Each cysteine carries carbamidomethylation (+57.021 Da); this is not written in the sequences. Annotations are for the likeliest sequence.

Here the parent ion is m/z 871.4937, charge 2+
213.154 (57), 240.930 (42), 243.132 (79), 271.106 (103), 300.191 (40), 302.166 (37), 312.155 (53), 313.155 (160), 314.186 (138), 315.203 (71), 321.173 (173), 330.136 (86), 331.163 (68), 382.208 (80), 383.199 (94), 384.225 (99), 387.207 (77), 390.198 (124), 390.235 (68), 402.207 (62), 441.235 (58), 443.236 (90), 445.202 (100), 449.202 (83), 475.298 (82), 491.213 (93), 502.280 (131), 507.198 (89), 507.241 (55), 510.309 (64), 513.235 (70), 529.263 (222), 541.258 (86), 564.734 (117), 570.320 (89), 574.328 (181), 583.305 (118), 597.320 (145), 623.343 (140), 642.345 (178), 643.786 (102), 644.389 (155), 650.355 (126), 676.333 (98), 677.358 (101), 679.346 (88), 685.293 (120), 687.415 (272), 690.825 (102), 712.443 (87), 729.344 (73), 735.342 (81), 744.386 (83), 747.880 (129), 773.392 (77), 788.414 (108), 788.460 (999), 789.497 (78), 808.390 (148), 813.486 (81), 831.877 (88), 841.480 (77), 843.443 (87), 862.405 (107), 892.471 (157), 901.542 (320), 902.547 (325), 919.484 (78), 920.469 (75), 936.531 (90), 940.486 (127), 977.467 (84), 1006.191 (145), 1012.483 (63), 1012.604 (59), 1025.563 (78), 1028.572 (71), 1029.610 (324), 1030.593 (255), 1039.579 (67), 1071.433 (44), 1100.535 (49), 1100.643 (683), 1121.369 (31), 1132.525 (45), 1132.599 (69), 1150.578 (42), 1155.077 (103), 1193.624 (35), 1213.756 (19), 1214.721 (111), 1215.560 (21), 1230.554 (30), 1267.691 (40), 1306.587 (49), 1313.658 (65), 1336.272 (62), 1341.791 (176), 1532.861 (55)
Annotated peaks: a3+ (302.166) | b3-H2O+ (312.155) | b4-H2O+ (383.199) | int(AQLA) (384.225) | b5+ (529.263) | y6+ (574.328) | b6+ (642.345) | y7+ (687.415) | y8+ (788.460) | y9+ (901.542) | y9+ isotope (902.547) | b9-H2O+ (936.531) | y10+ (1029.610) | y11+ (1100.643) | y13+ (1341.791)
Ranked matches:
1. LSEAQLAQLTLALGSAR | almost certain
Precursor mass error: -0.3 ppm
Intensity explained: 36%
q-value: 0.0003
Taxon: Mus musculus
Measured neutral mass: 1740.973 Da

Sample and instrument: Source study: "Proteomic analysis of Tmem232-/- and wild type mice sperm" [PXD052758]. The sample under study is from Mus musculus. Experimental condition: material: sperm from caudal epididymis; time: 8 weeks old; multiplexed genotypes: Tmem232 knockout and wild type. The sample was digested using trypsin. These spectra were measured on timsTOF Pro. Processing: isotope clusters collapsed and converted to charge 1; other peaks left as measured.